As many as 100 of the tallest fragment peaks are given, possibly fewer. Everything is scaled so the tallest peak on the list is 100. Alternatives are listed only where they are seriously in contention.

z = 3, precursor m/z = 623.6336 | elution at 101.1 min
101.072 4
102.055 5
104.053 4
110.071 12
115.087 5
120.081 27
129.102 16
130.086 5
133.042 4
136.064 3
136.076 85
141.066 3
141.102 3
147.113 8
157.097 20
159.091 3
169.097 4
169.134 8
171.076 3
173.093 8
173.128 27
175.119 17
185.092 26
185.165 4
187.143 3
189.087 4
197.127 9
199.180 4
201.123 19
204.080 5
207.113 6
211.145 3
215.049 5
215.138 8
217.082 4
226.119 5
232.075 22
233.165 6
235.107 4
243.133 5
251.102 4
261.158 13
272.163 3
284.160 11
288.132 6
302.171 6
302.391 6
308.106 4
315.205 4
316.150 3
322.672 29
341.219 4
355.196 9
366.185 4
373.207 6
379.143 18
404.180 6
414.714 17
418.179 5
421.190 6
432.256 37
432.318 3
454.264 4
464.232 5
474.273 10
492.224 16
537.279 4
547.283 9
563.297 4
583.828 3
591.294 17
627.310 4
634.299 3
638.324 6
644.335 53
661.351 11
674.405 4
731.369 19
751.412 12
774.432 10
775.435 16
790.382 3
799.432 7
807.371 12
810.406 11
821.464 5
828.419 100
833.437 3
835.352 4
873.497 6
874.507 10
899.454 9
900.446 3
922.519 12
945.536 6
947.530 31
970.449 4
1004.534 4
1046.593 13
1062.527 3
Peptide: AC[Carbamidomethyl]FLVTDYAPSPDGSIR (confidence 0.99)
PTMs: carbamidomethylation on C2 | Monoisotopic mass: 1867.8774 Da | Mass error: +0.8 ppm | Intensity explained: 57% | Backbone bonds with an ion: 12 of 16 | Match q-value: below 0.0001 | Observed mass: 1867.879 Da
Peaks accounted for:
y1 +R: 175.119
y4 +GSI: 432.256
y5 +D: 547.283
y6 +P: 644.335
y6^2: 322.672
y7 +S: 731.369
y7^2: 366.185
y8 +P: 828.419
y8^2: 414.714
y9 +A: 899.454
y10 +Y: 1062.527
b2 +AC[Carbamidomethyl]: 232.075
b3 +F: 379.143
b4 +L: 492.224
b5 +V: 591.294
b7 +TD: 807.371
y6-17: 627.310
y8-18: 810.406
a2: 204.080
a4: 464.232
a5: 563.297
internal AP-28: 141.102
internal PS-28: 157.097
internal AP: 169.097
internal PS: 185.092
internal TD-28: 189.087
internal YA-28: 207.113
internal TD: 217.082
internal YA: 235.107
internal C[Carbamidomethyl]F: 308.106
internal VTD: 316.150
internal C[Carbamidomethyl]FL: 421.190
immonium F: 120.081
immonium C(cam): 133.042
immonium Y: 136.076
y9 iso1: 900.446
Probably mixed in: SLTAVLSAELNK/2 at m/z 623.36, with y1 147.113, b2 201.123, y2 261.158, b3 302.171, b4 373.207, y6 661.351, y7 774.432, y8 873.497

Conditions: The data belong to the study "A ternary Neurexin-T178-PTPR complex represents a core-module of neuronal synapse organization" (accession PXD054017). Species in the dataset: Mus musculus and Rattus norvegicus. Recorded for this sample: material: brain membrane fraction; treatment: none (input membranes); method: Q Exactive HF-X, HCD top25. Digestion was done with trypsin. Frag. method: HCD.